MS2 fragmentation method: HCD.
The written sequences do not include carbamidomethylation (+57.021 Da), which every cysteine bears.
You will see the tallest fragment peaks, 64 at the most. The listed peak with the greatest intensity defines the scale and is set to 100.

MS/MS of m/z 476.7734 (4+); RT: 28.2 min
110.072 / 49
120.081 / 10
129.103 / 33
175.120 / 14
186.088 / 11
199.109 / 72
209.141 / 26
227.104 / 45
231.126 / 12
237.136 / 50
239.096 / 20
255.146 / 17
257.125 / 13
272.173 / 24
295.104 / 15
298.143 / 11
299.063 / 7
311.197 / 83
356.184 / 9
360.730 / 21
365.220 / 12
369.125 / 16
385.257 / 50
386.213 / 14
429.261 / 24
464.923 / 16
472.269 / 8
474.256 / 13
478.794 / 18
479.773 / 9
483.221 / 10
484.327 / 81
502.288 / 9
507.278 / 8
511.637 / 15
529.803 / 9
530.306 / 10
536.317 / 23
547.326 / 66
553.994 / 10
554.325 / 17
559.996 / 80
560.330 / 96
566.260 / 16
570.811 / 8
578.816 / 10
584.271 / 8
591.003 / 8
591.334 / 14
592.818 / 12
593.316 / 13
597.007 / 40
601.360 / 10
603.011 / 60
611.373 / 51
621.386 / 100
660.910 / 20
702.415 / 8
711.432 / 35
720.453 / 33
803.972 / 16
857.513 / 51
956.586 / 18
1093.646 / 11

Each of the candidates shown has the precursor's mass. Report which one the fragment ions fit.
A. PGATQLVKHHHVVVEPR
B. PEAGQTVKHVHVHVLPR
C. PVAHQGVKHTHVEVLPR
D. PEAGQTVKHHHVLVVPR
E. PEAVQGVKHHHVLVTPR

Select B (PEAGQTVKHVHVHVLPR). Matched ions (b and y): 4 for A, 29 for B, 7 for C, 18 for D and 8 for E.

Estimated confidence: near certain
Annotated peaks: 110.07 = immonium H, 175.12 = y1, 186.09 = internal GQ, 199.11 = a2, 209.14 = internal HV-CO, 227.10 = b2, 237.14 = internal HV, 255.15 = y2-NH3, 257.13 = internal AGQ, 272.17 = y2, 298.14 = b3, 311.20 = y5++, 360.73 = y6++, 365.22 = y9+++, 385.26 = y3, 429.26 = y7++, 472.27 = precursor-H2O++++, 474.26 = b13+++, 478.79 = y8++, 483.22 = b5, 484.33 = y4, 502.29 = internal KHVH, 507.28 = b14+++, 536.32 = y14+++, 547.33 = y9++, 560.00 = y15+++, 560.33 = y15+++ M+1, 566.26 = b6-H2O, 584.27 = b6, 592.82 = b11++, 593.32 = b11++ M+1, 603.01 = y16+++, 611.37 = y10++, 621.39 = y5, 660.91 = y11++, 711.43 = y12++, 720.45 = y6, 803.97 = y14++, 857.51 = y7, 956.59 = y8, 1093.65 = y9